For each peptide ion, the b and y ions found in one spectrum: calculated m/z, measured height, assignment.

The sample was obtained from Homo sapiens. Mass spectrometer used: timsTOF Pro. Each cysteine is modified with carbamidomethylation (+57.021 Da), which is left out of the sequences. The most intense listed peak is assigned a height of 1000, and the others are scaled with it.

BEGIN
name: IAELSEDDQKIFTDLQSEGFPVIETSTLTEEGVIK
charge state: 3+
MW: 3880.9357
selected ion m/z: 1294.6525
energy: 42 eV
peak  m/z  intensidade  atribuição
1  545.329  598  y5
2  674.372  785  y6
3  775.420  486  y7
4  808.443  682  y15²⁺
5  859.928  551  b15²⁺
6  881.977  953  y16²⁺
7  888.504  514  y8
8  923.957  589  b16²⁺
9  1031.994  636  b18²⁺
10  1060.505  720  b19²⁺
11  1076.583  1000  y10
12  1082.555  766  y20²⁺
13  1134.039  916  b20²⁺
14  1177.631  439  y11
15  1196.610  944  y22²⁺
16  1232.100  748  b22²⁺
17  1247.134  589  y23²⁺
18  1306.674  383  y12
19  1419.758  486  y13
20  1615.879  448  y15
END

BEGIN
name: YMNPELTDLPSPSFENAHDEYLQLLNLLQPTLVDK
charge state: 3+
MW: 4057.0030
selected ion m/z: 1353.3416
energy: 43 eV
peak  m/z  intensidade  atribuição
1  409.154  1000  b3
2  672.393  519  y6
3  748.333  766  b6
4  964.408  704  b8
5  1140.662  531  y10
END

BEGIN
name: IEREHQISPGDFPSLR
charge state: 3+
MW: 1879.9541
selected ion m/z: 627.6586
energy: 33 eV
peak  m/z  intensidade  atribuição
1  397.201  747  b6²⁺
2  399.235  884  b3
3  444.732  685  y8²⁺
4  453.743  726  b7²⁺
5  472.288  952  y4
6  488.248  706  y9²⁺
7  497.259  644  b8²⁺
8  528.278  609  b4
9  619.356  527  y5
10  665.337  815  b5
11  791.405  801  y7
12  793.395  842  b6
13  819.921  521  y14²⁺
14  888.457  1000  y8
15  975.489  651  y9
16  993.511  473  b8
17  1088.573  199  y10
18  1262.612  315  b11
END

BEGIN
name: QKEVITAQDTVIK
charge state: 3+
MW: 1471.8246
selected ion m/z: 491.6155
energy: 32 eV
peak  m/z  intensidade  atribuição
1  260.197  579  y2
2  359.265  529  y3
3  386.203  618  b3
4  460.313  647  y4
5  575.340  696  y5
6  703.398  657  y6
7  770.441  1000  b7
8  774.436  323  y7
9  875.483  931  y8
END

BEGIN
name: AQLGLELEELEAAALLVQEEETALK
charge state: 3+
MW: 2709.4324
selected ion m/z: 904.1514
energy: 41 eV
peak  m/z  intensidade  atribuição
1  410.208  298  y7²⁺
2  432.282  341  y4
3  483.293  245  b5
4  523.772  510  y9²⁺
5  561.324  207  y5
6  612.335  370  b6
7  636.856  505  y11²⁺
8  690.367  188  y6
9  725.419  236  b7
10  819.409  529  y7
11  854.462  226  b8
12  947.468  240  y8
13  983.504  231  b9
14  1046.536  1000  y9
15  1050.060  43  y19²⁺
16  1096.589  303  b10
17  1159.620  125  y10
18  1225.631  144  b11
19  1272.705  178  y11
20  1296.668  327  b12
21  1343.742  322  y12
22  1414.779  433  y13
23  1438.742  144  b14
END

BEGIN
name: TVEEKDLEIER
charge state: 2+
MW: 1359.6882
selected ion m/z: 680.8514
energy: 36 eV
peak  m/z  intensidade  atribuição
1  330.166  566  b3
2  417.246  853  y3
3  459.209  853  b4
4  546.288  473  y4
5  587.304  566  b5
6  659.372  434  y5
7  702.330  357  b6
8  774.399  1000  y6
9  902.494  295  y7
10  944.457  520  b8
11  1031.537  512  y8
12  1160.579  341  y9
END

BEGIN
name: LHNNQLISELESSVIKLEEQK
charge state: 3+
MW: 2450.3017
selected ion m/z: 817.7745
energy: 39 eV
peak  m/z  intensidade  atribuição
1  251.150  1000  b2
2  275.171  331  y2
3  365.193  365  b3
4  404.214  284  y3
5  417.235  313  b7²⁺
6  444.263  475  y7²⁺
7  460.751  148  b8²⁺
8  479.236  182  b4
9  493.798  614  y8²⁺
10  580.830  546  y10²⁺
11  581.814  437  b10²⁺
12  607.295  259  b5
13  646.336  542  b11²⁺
14  646.341  199  y5
15  689.852  381  b12²⁺
16  701.893  538  y12²⁺
17  720.379  246  b6
18  774.436  309  y6
19  833.463  869  b7
20  866.472  313  y15²⁺
21  887.520  504  y7
22  903.491  326  b16²⁺
23  960.033  339  b17²⁺
24  986.588  199  y8
25  987.044  470  y17²⁺
26  1044.065  432  y18²⁺
27  1049.537  449  b9
28  1101.087  288  y19²⁺
29  1160.652  250  y10
30  1162.621  220  b10
31  1289.695  165  y11
32  1291.664  229  b11
33  1402.779  38  y12
END

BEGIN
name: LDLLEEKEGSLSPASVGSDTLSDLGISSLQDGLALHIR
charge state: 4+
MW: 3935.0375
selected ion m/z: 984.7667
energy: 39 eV
peak  m/z  intensidade  atribuição
1  288.203  554  y2
2  342.202  408  b3
3  390.248  1000  y7²⁺
4  455.286  561  b4
5  557.785  567  b10²⁺
6  609.383  382  y5
7  611.849  325  y11²⁺
8  657.843  490  b12²⁺
9  741.888  478  b14²⁺
10  779.489  64  y7
11  785.404  834  b15²⁺
12  796.960  803  y15²⁺
13  854.473  166  y16²⁺
14  863.449  828  b17²⁺
15  894.516  586  y8
16  897.989  503  y17²⁺
17  1027.531  185  b9
18  1062.568  369  y20²⁺
19  1106.084  357  y21²⁺
20  1114.563  656  b10
21  1134.595  637  y22²⁺
22  1184.129  465  y23²⁺
23  1227.645  331  y24²⁺
24  1227.647  242  b11
25  1314.679  510  b12
26  1355.206  350  y27²⁺
27  1483.775  350  y30²⁺
END